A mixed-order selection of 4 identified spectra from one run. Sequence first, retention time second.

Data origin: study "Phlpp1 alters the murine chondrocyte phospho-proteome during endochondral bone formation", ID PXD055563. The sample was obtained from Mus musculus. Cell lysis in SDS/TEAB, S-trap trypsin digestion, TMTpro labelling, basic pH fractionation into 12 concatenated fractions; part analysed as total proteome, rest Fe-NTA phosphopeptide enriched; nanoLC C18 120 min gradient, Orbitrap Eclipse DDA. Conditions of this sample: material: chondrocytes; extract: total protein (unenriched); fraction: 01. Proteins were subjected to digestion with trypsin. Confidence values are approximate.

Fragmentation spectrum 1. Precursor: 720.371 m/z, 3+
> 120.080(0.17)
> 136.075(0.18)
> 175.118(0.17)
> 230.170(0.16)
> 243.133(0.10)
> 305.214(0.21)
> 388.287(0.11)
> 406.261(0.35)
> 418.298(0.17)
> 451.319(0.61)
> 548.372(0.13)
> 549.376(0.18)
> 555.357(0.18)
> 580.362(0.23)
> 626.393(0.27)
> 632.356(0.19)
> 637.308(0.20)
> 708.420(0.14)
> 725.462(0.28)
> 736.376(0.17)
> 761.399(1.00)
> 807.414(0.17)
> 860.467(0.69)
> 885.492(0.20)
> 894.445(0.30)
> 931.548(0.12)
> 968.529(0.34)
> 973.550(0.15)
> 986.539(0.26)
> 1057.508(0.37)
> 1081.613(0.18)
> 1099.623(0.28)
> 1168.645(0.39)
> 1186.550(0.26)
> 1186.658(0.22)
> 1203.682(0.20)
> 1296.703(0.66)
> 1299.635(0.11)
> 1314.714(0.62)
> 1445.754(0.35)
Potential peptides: {"(+304.21)-TPEEVIEYSAVFWER": "99%"}
Ions assigned:
- 761.40: b4
- 860.47: b5
- 1057.51: y8
- 406.26: b1
- 894.45: y7
- 1186.55: y9
- 305.21: intact tag
- 637.31: y4
- 632.36: b3
- 136.08: imm(Y)
- 807.41: y6
- 736.38: y5
- 120.08: imm(F)
- 175.12: y1
- 973.55: b6
- 1299.64: y10
- 243.13: internal-IE
Apparently also in the isolation window: (+304.21)-LHAVC(+57.02)TLSQMLEILQQQEK(+304.21) (4+), giving y1 451.32, b2 555.36, y2 580.36, b3 626.39, y3 708.42, b4 725.46, b5 885.49, b6 986.54, b7 1099.62, b8 1186.66, b9 1314.71, b10 1445.75
RT: 121.9 min

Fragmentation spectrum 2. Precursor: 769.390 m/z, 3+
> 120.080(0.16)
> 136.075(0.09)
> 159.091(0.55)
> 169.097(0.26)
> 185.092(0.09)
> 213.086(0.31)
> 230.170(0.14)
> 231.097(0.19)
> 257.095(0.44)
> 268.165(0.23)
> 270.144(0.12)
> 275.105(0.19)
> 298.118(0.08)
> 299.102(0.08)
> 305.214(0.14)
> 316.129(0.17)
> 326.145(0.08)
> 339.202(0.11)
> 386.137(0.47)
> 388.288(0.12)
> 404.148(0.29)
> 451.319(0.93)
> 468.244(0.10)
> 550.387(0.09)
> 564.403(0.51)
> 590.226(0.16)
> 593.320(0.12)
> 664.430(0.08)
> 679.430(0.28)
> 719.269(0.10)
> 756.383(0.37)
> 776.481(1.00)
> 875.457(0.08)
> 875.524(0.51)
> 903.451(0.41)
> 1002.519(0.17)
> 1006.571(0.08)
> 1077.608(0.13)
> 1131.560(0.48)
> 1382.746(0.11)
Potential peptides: {"(+42.01)-MTEWEAATPAVAETPDIK(+304.21)": "99%"}
Ions assigned:
- 776.48: y4
- 451.32: y1
- 159.09: imm(W)
- 564.40: y2
- 386.14: b3-H2O
- 257.10: b2-H2O
- 213.09: internal-PD
- 404.15: b3
- 679.43: y3
- 169.10: internal-PA
- 268.17: internal-PAV
- 275.11: b2
- 231.10: internal-TE
- 316.13: internal-EW
- 590.23: b4
- 305.21: intact tag
- 1077.61: y7
- 270.14: internal-ATP
- 339.20: internal-PAVA
- 719.27: b5
- 468.24: internal-PAVAE
- 185.09: internal-PD-CO
- 1006.57: y6
- 298.12: internal-EW-H2O
Apparently also in the isolation window: (+304.21)-NSSYFVEWIPNNVK(+304.21) (3+), giving y2 550.39, b3 593.32, y3 664.43, b4 756.38, y5 875.52, b5 903.45, b6 1002.52, b7 1131.56
RT: 107.4 min

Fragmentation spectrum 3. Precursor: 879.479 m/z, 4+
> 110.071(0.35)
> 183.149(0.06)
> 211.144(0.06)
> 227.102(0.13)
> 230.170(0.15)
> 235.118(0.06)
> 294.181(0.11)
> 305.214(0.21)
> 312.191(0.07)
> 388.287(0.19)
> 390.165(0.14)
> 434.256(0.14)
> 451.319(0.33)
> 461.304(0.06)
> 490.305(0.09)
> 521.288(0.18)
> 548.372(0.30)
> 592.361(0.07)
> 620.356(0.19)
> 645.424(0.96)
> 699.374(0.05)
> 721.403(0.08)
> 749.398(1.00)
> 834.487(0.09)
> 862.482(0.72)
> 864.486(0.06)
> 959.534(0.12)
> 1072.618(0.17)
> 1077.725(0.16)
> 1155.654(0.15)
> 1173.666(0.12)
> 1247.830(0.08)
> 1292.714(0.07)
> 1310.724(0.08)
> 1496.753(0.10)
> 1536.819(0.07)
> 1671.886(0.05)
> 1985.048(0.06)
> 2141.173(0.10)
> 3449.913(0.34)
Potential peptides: {"(+304.21)-ESVELPLTHPEYYEEM(+15.99)GIK(+304.21)PPK(+304.21)": "99%"}
Ions assigned:
- 749.40: b4
- 645.42: y3
- 862.48: b5
- 110.07: imm(H)
- 451.32: y1
- 548.37: y2
- 305.21: intact tag
- 620.36: b3
- 521.29: b2
- 1072.62: b7
- 1077.73: y4
- 1155.65: b8-H2O
- 434.26: b1
- 390.17: internal-PEY
- 227.10: internal-PE
- 1173.67: b8
- 959.53: b6
- 294.18: internal-PLT-H2O
- 2141.17: y13-CH4SO
- 834.49: a5
- 1310.72: b9
- 721.40: a4
- 1247.83: y6
- 592.36: a3
- 1292.71: b9-H2O
- 312.19: internal-PLT
- 1536.82: b11
- 183.15: internal-LP-CO
- 235.12: internal-HP
- 211.14: internal-LP
RT: 88.9 min

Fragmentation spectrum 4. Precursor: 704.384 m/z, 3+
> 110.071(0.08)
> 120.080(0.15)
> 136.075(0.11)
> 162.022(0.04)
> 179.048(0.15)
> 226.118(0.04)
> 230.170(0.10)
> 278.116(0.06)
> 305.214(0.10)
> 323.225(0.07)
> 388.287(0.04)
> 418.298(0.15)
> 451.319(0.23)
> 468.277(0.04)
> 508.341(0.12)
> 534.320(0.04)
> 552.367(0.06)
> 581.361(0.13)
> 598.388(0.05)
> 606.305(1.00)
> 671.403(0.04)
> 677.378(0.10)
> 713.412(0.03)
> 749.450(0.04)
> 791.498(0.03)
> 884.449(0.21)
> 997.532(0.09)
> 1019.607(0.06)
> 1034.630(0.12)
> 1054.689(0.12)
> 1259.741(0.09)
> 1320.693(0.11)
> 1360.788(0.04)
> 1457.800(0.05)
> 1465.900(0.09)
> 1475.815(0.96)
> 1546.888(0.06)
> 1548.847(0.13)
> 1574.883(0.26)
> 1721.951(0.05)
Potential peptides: {"(+304.21)-YLMGDLLGEGSYGK(+304.21)": "99%"}
Ions assigned:
- 451.32: y1
- 884.45: b5
- 581.36: b2
- 508.34: y2
- 136.08: imm(Y)
- 305.21: intact tag
- 997.53: b6
- 671.40: y3
- 468.28: b1
RT: 108.3 min